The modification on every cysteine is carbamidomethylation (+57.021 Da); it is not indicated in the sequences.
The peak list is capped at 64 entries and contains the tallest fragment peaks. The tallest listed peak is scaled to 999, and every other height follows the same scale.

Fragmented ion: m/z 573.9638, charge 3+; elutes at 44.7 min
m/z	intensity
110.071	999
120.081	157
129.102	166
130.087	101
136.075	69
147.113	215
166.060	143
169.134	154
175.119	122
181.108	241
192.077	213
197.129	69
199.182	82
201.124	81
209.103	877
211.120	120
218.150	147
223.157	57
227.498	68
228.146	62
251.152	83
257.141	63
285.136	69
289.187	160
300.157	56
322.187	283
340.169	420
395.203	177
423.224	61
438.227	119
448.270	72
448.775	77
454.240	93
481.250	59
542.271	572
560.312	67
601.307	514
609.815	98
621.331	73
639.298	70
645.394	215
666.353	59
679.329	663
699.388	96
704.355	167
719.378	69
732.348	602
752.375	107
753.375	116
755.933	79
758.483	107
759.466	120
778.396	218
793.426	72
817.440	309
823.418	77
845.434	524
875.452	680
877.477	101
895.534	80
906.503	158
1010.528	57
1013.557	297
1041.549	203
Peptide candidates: {"ARPEFMLPVHFYGR": "near certain, 99%"}
PTMs: none | Molecular formula: C81H118N22O18S | Calculated mass: 1718.8715 Da | Bonds covered: 10 of 13 | Order not shown by the fragments: A1-R2, P3-E4, Y12-G13
Assignments:
110.071	999	Imm-H
120.081	157	Imm-F
129.102	166	?
130.087	101	?
136.075	69	Imm-Y
147.113	215	?
166.060	143	?
169.134	154	int(PV-CO)
175.119	122	y1
181.108	241	?
192.077	213	?
197.129	69	int(PV)
199.182	82	?
201.124	81	?
209.103	877	?
211.120	120	b2-NH3
218.150	147	?
223.157	57	?
227.498	68	?
228.146	62	b2
251.152	83	?
257.141	63	int(HF-CO)
285.136	69	int(HF)
289.187	160	?
300.157	56	?
322.187	283	?
340.169	420	y5^2
395.203	177	y3
423.224	61	b7^2
438.227	119	y7^2
448.270	72	?
448.775	77	?
454.240	93	b4
481.250	59	?
542.271	572	y4
560.312	67	?
601.307	514	b5
609.815	98	?
621.331	73	?
639.298	70	?
645.394	215	?
666.353	59	?
679.329	663	y5
699.388	96	?
704.355	167	a6
719.378	69	?
732.348	602	b6
752.375	107	?
753.375	116	?
755.933	79	?
758.483	107	?
759.466	120	?
778.396	218	y6
793.426	72	?
817.440	309	a7
823.418	77	?
845.434	524	b7
875.452	680	y7
877.477	101	?
895.534	80	?
906.503	158	?
1010.528	57	?
1013.557	297	a9
1041.549	203	b9
Likely interfering peptide: AHLLADMAHISGLVAAK [z=3] - y1 147.11, b2 209.10, y2 218.15, y3 289.19, b3 322.19, b6 621.33, y7 645.39, b7 752.38, y9 895.53

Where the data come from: The sample originates from Bos taurus. Sample details: strain: Holstein; material: rumen epithelium. Digestion protease: trypsin. Acquisition: HCD on Q Exactive HF.